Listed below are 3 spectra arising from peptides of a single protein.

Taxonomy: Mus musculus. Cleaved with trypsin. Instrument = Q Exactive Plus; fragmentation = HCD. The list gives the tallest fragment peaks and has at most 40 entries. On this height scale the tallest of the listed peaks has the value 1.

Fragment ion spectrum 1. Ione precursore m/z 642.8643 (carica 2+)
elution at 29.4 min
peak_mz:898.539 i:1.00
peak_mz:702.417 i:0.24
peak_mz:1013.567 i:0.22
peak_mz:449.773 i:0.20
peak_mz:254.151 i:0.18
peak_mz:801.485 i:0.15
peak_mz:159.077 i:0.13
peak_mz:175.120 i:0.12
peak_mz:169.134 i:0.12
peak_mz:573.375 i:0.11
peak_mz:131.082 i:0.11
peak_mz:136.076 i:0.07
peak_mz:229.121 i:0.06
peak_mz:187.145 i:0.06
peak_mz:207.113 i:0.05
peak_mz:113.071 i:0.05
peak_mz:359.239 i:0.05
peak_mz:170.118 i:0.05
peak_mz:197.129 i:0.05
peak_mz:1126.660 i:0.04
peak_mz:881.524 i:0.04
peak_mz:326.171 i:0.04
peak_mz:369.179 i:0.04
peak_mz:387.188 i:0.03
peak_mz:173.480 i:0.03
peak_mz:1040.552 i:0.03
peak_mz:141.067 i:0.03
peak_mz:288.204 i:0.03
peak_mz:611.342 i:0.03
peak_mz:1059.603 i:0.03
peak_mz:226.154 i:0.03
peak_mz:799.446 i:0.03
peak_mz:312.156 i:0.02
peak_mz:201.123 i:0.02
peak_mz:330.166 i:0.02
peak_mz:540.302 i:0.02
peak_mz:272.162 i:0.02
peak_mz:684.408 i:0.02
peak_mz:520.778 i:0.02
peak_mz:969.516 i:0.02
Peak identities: {"898.539": "y(7)", "702.417": "y(5)", "1013.567": "y(8)", "449.773": "y(7)^2", "254.151": "b(3)-H2O", "801.485": "y(6)", "159.077": "b(2)", "175.120": "y(1)", "169.134": "int(PV-CO)", "573.375": "y(4)", "131.082": "a(2)", "229.121": "int(LD)", "359.239": "y(3)", "197.129": "int(PV)", "1126.660": "y(9)", "326.171": "int(LDP)", "369.179": "b(4)-H2O", "387.188": "b(4)", "141.067": "b(2)-H2O", "288.204": "y(2)", "611.342": "int(PVEK(hib)A)", "312.156": "int(DPV)", "201.123": "int(LD-CO)", "330.166": "int(TLD)", "540.302": "int(PVEK(hib))", "272.162": "b(3)", "684.408": "y(5)-H2O"}
Peptide: GTLDPVEK(hib)ALR
P(correct): 90%

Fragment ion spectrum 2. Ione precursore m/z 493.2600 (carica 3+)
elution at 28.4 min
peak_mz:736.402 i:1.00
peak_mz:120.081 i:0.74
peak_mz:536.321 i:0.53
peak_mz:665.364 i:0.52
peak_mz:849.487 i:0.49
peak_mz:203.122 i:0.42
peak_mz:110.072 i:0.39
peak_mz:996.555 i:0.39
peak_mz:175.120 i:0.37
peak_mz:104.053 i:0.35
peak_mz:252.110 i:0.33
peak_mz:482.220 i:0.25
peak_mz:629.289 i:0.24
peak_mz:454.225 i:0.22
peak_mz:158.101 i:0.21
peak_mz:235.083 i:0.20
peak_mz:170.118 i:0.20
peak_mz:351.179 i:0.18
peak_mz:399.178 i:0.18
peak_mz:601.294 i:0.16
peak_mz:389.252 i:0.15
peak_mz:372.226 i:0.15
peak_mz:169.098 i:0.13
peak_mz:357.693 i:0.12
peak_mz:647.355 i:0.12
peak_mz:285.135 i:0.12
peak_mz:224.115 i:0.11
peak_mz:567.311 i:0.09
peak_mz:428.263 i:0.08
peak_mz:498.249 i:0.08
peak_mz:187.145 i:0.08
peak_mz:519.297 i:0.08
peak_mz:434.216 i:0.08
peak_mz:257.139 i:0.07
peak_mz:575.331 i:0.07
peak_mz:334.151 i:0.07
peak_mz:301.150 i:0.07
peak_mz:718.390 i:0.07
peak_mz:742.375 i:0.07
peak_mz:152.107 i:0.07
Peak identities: {"736.402": "y(5)", "120.081": "imm F", "536.321": "y(3)", "665.364": "y(4)", "849.487": "y(6)", "203.122": "a(2)", "110.072": "imm H", "996.555": "y(7)", "175.120": "y(1)", "104.053": "imm M", "252.110": "int(NH)", "482.220": "b(4)", "629.289": "b(5)", "454.225": "a(4)", "351.179": "int(VNH)", "399.178": "int(NHF)", "601.294": "a(5)", "389.252": "y(2)", "372.226": "y(2)-NH3", "647.355": "y(4)-H2O", "285.135": "int(HF)", "224.115": "int(NH-CO)", "567.311": "y(8)^2", "498.249": "int(VNHF)", "519.297": "y(3)-NH3", "257.139": "int(HF-CO)", "718.390": "y(5)-H2O", "742.375": "b(6)"}
Peptide: MVNHFIAEFK(hib)R
P(correct): 90%

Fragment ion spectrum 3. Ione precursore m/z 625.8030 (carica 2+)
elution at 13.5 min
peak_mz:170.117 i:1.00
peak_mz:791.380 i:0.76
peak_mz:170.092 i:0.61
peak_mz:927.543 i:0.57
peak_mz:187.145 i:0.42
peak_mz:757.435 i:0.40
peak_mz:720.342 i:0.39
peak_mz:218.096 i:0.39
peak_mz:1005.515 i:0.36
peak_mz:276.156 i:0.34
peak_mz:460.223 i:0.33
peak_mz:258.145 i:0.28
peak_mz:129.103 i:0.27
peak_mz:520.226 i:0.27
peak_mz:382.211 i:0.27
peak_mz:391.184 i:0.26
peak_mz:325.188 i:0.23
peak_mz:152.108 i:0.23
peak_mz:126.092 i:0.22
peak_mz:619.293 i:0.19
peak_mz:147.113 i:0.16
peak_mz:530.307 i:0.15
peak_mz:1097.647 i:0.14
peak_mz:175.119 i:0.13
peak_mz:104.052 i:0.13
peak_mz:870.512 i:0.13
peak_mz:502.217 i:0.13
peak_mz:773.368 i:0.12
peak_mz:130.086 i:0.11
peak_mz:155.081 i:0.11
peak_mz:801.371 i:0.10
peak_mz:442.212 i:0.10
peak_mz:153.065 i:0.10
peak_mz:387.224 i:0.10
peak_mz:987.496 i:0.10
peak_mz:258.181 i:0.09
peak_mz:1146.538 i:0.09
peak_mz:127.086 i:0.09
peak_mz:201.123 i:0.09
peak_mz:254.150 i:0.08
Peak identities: {"791.380": "y(7)", "720.342": "y(6)", "218.096": "a(2)", "1005.515": "y(8)", "276.156": "y(2)", "460.223": "b(3)", "258.145": "y(2)-H2O", "129.103": "y(1)-H2O", "520.226": "y(4)", "391.184": "y(3)", "619.293": "y(5)", "147.113": "y(1)", "104.052": "imm M", "502.217": "y(4)-H2O", "773.368": "y(7)-H2O", "130.086": "y(1)-NH3", "442.212": "b(3)-H2O", "387.224": "int(K(hib)AT)", "987.496": "y(8)-H2O", "201.123": "int(TV)"}
Peptide: NMK(hib)ATVEDEK
P(correct): 90%

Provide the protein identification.
Heat shock cognate 71 kDa protein (Hspa8, P63017).

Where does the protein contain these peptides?
MVNHFIAEFKR (237-247), GTLDPVEKALR (312-322), NMKATVEDEK (548-557).

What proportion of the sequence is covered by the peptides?
Coverage by residue: 32 of 646 (5%).